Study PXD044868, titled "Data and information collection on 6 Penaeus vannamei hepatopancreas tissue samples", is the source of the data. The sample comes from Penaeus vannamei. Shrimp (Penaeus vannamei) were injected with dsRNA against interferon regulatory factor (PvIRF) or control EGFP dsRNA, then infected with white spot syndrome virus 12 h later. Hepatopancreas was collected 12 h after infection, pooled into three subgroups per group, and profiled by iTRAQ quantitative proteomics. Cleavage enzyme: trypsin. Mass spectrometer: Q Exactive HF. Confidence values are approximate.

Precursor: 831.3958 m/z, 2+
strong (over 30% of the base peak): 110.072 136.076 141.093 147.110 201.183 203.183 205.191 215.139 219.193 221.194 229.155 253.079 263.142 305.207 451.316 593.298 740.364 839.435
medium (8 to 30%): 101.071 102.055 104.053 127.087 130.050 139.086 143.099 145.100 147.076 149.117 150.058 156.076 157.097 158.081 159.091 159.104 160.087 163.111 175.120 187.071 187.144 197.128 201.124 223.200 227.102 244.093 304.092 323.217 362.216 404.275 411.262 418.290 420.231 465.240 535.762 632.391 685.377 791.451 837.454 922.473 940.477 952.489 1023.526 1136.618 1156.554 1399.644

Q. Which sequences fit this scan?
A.
- (+304.21)-C(+57.02)GAFVTTDGGELM 99%

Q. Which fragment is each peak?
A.
  102.055 imm(E)
  104.053 imm(M)
  150.058 y1
  244.093 internal GGE
  263.142 y2
  465.240 b1
  593.298 b3
  740.364 b4
  839.435 b5
  922.473 b6-H2O
  940.477 b6
  1023.526 b7-H2O
  1156.554 b8
  1399.644 b11

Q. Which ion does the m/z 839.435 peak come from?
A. The peak at m/z 839.435 belongs to b5, i.e. the first 5 residues (CGAFV), charge 1+.

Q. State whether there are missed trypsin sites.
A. Zero.

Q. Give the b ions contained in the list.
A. b1, b3, b4, b5, b6, b8 and b11.